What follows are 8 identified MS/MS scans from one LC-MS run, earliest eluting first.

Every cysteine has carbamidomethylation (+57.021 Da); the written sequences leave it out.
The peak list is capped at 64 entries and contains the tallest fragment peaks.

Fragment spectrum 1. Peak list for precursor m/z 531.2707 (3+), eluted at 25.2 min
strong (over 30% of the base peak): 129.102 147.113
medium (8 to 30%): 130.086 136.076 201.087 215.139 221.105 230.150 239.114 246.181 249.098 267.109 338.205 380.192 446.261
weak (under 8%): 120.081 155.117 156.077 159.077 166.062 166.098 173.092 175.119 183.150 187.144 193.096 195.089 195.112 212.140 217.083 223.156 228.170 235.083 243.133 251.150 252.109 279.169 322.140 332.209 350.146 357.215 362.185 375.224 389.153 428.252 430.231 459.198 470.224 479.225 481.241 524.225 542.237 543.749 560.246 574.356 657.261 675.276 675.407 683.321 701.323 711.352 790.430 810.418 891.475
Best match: IEHTGYTDTKAEVK (0.99)
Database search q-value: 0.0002 | Taxon: Treponema denticola
Peak identities: 129.102 -> y1-18 | 130.086 -> y1-17 | 136.076 -> imm(Y) | 147.113 -> y1 | 159.077 -> int(TG) | 173.092 -> int(AE-28) | 201.087 -> int(AE) | 212.140 -> int(TK-18) | 215.139 -> a2 | 217.083 -> int(TD) | 221.105 -> int(HT-18) | 228.170 -> y2-18 | 230.150 -> int(TK) | 239.114 -> int(HT) | 243.133 -> b2 | 246.181 -> y2 | 249.098 -> int(EH-18) | 267.109 -> int(EH) | 279.169 -> y5-17^2+ | 322.140 -> int(TGY) | 338.205 -> y6^2+ | 357.215 -> y3-18 | 362.185 -> b3-18 | 375.224 -> y3 | 380.192 -> b3 | 428.252 -> y4-18 | 430.231 -> int(TKAE) | 446.261 -> y4 | 459.198 -> b8^2+ | 481.241 -> b4 | 574.356 -> y5 | 675.407 -> y6 | 683.321 -> b6-18 | 701.323 -> b6 | 790.430 -> y7 | 891.475 -> y8

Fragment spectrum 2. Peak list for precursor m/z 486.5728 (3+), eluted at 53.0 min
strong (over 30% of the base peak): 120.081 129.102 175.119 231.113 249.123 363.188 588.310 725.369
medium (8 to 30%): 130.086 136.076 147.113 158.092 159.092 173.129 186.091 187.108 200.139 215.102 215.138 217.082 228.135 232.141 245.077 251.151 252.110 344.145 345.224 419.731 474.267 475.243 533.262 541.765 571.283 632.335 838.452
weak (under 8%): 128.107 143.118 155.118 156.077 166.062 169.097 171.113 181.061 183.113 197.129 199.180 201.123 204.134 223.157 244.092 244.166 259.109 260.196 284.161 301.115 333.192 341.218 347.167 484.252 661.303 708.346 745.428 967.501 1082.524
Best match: EFVDELHNEGLR (0.99)
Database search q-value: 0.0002 | Taxon: Treponema denticola
Peak identities: 120.081 -> imm(F) | 143.118 -> int(GL-28) | 158.092 -> y1-17 | 171.113 -> int(GL) | 175.119 -> y1 | 187.108 -> int(VD-28) | 215.102 -> int(VD) | 217.082 -> int(DE-28) | 223.157 -> int(LH-28) | 244.092 -> int(NE) | 245.077 -> int(DE) | 249.123 -> a2 | 251.151 -> int(LH) | 252.110 -> int(HN) | 259.109 -> b2-18 | 301.115 -> int(NEG) | 344.145 -> int(VDE) | 345.224 -> y3 | 363.188 -> y6^2+ | 419.731 -> y7^2+ | 474.267 -> y4 | 475.243 -> y8-18^2+ | 484.252 -> y8^2+ | 541.765 -> y9^2+ | 571.283 -> y5-17 | 588.310 -> y5 | 708.346 -> y6-17 | 725.369 -> y6 | 838.452 -> y7 | 967.501 -> y8 | 1082.524 -> y9

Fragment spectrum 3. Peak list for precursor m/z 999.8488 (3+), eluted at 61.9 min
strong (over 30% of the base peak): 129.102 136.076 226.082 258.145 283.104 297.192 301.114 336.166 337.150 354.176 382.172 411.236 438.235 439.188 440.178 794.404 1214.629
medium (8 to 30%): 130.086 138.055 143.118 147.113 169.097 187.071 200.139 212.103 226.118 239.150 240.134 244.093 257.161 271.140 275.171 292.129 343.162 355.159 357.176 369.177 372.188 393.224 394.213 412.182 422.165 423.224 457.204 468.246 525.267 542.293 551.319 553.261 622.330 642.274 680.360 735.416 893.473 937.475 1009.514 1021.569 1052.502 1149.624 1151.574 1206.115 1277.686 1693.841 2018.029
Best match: ENGVGIPAKNPNLSDDVQQKVNEIYQK (0.99)
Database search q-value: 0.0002 | Taxon: Treponema denticola
Peak identities: 129.102 -> y1-18 | 130.086 -> y1-17 | 136.076 -> imm(Y) | 147.113 -> y1 | 169.097 -> int(PA) | 200.139 -> int(AK) | 212.103 -> int(NP) | 226.082 -> b2-18 | 244.093 -> b2 | 257.161 -> y2-18 | 258.145 -> y2-17 | 271.140 -> int(NGV) | 275.171 -> y2 | 283.104 -> b3-18 | 292.129 -> int(YQ) | 297.192 -> int(PAK) | 301.114 -> b3 | 343.162 -> int(DVQ) | 357.176 -> int(NEI) | 382.172 -> b4-18 | 411.236 -> int(PAKN) | 438.235 -> y3 | 440.178 -> b5-17 | 457.204 -> b5 | 551.319 -> y4 | 553.261 -> b6-17 | 622.330 -> int(PAKNPN) | 642.274 -> int(PNLSDD) | 680.360 -> y5 | 794.404 -> y6 | 893.473 -> y7 | 1009.514 -> y17^2+ | 1021.569 -> y8 | 1149.624 -> y9 | 1206.115 -> y21-17^2+ | 1214.629 -> y21^2+ | 1277.686 -> y10 | 1693.841 -> y14 | 2018.029 -> y17

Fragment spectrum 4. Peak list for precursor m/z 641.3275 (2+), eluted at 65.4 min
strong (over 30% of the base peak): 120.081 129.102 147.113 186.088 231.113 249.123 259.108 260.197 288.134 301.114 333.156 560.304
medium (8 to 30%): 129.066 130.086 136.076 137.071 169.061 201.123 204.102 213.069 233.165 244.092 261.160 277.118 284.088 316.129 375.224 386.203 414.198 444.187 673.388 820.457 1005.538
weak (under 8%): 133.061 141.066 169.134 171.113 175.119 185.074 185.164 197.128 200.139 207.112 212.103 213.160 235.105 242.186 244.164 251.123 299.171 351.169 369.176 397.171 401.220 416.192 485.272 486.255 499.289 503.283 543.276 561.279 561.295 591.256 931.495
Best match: EFGQFIGQDIK (0.99)
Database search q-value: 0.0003 | Taxon: Treponema denticola
Peak identities: 120.081 -> imm(F) | 129.102 -> y1-18 | 130.086 -> y1-17 | 147.113 -> y1 | 171.113 -> int(IG) | 186.088 -> int(GQ) | 233.165 -> int(FI-28) | 242.186 -> y2-18 | 244.092 -> int(QD) | 249.123 -> a2 | 259.108 -> b2-18 | 260.197 -> y2 | 261.160 -> int(FI) | 277.118 -> b2 | 299.171 -> int(IGQ) | 301.114 -> int(GQD) | 316.129 -> b3-18 | 333.156 -> int(FGQ) | 375.224 -> y3 | 414.198 -> int(IGQD) | 444.187 -> b4-18 | 485.272 -> y4-18 | 486.255 -> y4-17 | 503.283 -> y4 | 543.276 -> y5-17 | 560.304 -> y5 | 591.256 -> b5-18 | 673.388 -> y6 | 820.457 -> y7 | 931.495 -> y8-17 | 1005.538 -> y9

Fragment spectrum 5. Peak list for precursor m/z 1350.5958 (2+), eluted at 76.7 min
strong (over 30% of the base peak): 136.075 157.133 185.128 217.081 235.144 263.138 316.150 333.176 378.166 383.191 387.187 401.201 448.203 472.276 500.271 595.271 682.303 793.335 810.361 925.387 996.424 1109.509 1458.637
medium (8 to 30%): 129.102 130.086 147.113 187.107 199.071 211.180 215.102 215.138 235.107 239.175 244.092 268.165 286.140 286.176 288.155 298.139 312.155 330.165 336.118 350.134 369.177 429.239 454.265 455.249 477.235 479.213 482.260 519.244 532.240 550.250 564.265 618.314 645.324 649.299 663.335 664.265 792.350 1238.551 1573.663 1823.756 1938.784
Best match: ALTDVYVDSYDGYELADQSFDGEK (0.99)
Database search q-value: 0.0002 | Taxon: Treponema denticola
Peak identities: 129.102 -> y1-18 | 130.086 -> y1-17 | 136.075 -> imm(Y) | 147.113 -> y1 | 157.133 -> a2 | 185.128 -> b2 | 187.107 -> int(DV-28) | 199.071 -> int(TD-18) | 215.102 -> int(DV) | 215.138 -> int(LT) | 217.081 -> int(TD) | 235.107 -> int(SF) | 235.144 -> int(VY-28) | 244.092 -> int(DQ) | 263.138 -> int(VY) | 268.165 -> b3-18 | 286.176 -> b3 | 312.155 -> int(LTD-18) | 316.150 -> y3-17 | 330.165 -> int(LTD) | 333.176 -> y3 | 336.118 -> int(YDG) | 350.134 -> int(GYE) | 378.166 -> int(DVY) | 383.191 -> b4-18 | 401.201 -> b4 | 448.203 -> y4 | 472.276 -> a5 | 477.235 -> int(DVYV) | 479.213 -> int(TDVY) | 482.260 -> b5-18 | 500.271 -> b5 | 595.271 -> y5 | 645.324 -> b6-18 | 663.335 -> b6 | 682.303 -> y6 | 792.350 -> y7-18 | 793.335 -> y7-17 | 810.361 -> y7 | 925.387 -> y8 | 996.424 -> y9 | 1109.509 -> y10 | 1238.551 -> y11 | 1458.637 -> y13 | 1573.663 -> y14 | 1823.756 -> y16 | 1938.784 -> y17

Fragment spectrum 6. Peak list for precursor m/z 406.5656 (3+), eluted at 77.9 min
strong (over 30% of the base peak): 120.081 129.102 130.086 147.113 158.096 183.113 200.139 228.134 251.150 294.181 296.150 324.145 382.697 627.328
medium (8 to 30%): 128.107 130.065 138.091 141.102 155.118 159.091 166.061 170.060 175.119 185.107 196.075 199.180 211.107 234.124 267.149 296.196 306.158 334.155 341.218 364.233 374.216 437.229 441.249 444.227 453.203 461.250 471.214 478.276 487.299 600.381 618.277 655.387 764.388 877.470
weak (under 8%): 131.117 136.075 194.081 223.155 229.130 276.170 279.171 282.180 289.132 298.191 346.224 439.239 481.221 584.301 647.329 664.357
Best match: LNLIHWFFK (0.99)
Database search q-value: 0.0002 | Taxon: Treponema denticola
Peak identities: 120.081 -> imm(F) | 129.102 -> y1-18 | 130.086 -> y1-17 | 147.113 -> y1 | 159.091 -> imm(W) | 200.139 -> a2 | 211.107 -> b2-17 | 223.155 -> int(IH-28) | 228.134 -> b2 | 251.150 -> int(IH) | 276.170 -> y2-18 | 294.181 -> y2 | 296.150 -> int(HW-28) | 306.158 -> int(WF-28) | 324.145 -> int(HW) | 334.155 -> int(WF) | 341.218 -> b3 | 364.233 -> int(LIH) | 382.697 -> y5^2+ | 437.229 -> int(IHW) | 439.239 -> y6^2+ | 441.249 -> y3 | 471.214 -> int(HWF) | 478.276 -> int(NLIH) | 481.221 -> int(WFF) | 584.301 -> int(IHWF) | 627.328 -> y4 | 764.388 -> y5 | 877.470 -> y6

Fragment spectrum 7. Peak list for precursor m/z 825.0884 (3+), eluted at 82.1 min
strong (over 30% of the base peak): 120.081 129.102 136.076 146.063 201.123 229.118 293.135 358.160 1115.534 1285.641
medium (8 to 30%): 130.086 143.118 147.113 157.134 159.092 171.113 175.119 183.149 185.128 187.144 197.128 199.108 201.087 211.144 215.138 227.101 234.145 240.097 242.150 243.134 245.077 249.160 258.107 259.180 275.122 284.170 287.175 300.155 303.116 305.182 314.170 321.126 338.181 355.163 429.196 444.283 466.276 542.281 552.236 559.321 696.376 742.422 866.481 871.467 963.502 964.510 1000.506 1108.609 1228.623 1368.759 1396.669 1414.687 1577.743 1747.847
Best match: DLEALAIGLYEGIDEEYLKYR (0.99)
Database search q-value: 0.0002 | Taxon: Treponema denticola
Peak identities: 136.076 -> imm(Y) | 143.118 -> int(IG-28) | 157.134 -> int(AL-28) | 171.113 -> int(IG) | 175.119 -> y1 | 185.128 -> int(AL) | 201.087 -> int(EA) | 201.123 -> a2 | 215.138 -> int(LE-28) | 229.118 -> b2 | 242.150 -> int(AIG) | 243.134 -> int(LE) | 245.077 -> int(DE) | 300.155 -> int(EGI) | 314.170 -> int(LEA) | 338.181 -> y2 | 358.160 -> b3 | 429.196 -> b4 | 466.276 -> y3 | 542.281 -> b5 | 742.422 -> y5 | 871.467 -> y6 | 1000.506 -> y7 | 1115.534 -> y8 | 1228.623 -> y9 | 1285.641 -> y10 | 1396.669 -> y11-18 | 1414.687 -> y11 | 1577.743 -> y12 | 1747.847 -> y14

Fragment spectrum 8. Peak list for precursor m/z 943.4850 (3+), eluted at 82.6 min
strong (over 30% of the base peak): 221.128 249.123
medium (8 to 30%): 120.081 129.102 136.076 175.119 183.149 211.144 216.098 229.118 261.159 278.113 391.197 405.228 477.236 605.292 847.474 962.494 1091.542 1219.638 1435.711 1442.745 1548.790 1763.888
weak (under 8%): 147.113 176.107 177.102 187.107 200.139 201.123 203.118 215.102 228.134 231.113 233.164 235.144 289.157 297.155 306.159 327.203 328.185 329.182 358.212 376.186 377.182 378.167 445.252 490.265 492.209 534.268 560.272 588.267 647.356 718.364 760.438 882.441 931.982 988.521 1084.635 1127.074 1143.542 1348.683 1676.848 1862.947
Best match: TFIDVYNLVSQISEKEDSILEVMR (0.99)
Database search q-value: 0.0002 | Taxon: Treponema denticola
Peak identities: 120.081 -> imm(F) | 136.076 -> imm(Y) | 175.119 -> y1 | 187.107 -> int(VS) | 200.139 -> int(NL-28) | 201.123 -> int(IS) | 203.118 -> y3^2+ | 215.102 -> int(DV) | 216.098 -> int(SQ) | 221.128 -> a2 | 228.134 -> int(NL) | 229.118 -> int(ID) | 231.113 -> b2-18 | 233.164 -> int(FI-28) | 249.123 -> b2 | 261.159 -> int(FI) | 278.113 -> int(YN) | 306.159 -> y2 | 327.203 -> int(NLV) | 328.185 -> int(IDV) | 329.182 -> int(SQI) | 376.186 -> int(FID) | 377.182 -> int(VYN) | 378.167 -> int(DVY) | 391.197 -> int(YNL) | 405.228 -> y3 | 477.236 -> b4 | 490.265 -> int(VYNL) | 492.209 -> int(DVYN) | 534.268 -> y4 | 647.356 -> y5 | 718.364 -> y12^2+ | 760.438 -> y6 | 847.474 -> y7 | 882.441 -> y15^2+ | 931.982 -> y16^2+ | 962.494 -> y8 | 988.521 -> y17^2+ | 1091.542 -> y9 | 1127.074 -> y19^2+ | 1219.638 -> y10 | 1348.683 -> y11 | 1435.711 -> y12 | 1548.790 -> y13 | 1676.848 -> y14 | 1763.888 -> y15 | 1862.947 -> y16

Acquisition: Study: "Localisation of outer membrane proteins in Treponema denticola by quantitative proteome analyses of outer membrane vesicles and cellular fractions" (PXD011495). The sample was taken from Treponema denticola ATCC 35405. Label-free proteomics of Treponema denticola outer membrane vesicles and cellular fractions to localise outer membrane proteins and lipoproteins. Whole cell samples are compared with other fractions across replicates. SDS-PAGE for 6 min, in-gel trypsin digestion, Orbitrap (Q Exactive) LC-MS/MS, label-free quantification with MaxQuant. The sample: strain: ATCC 35405. Peptides were generated by digestion with trypsin. Analysis was carried out on Q Exactive.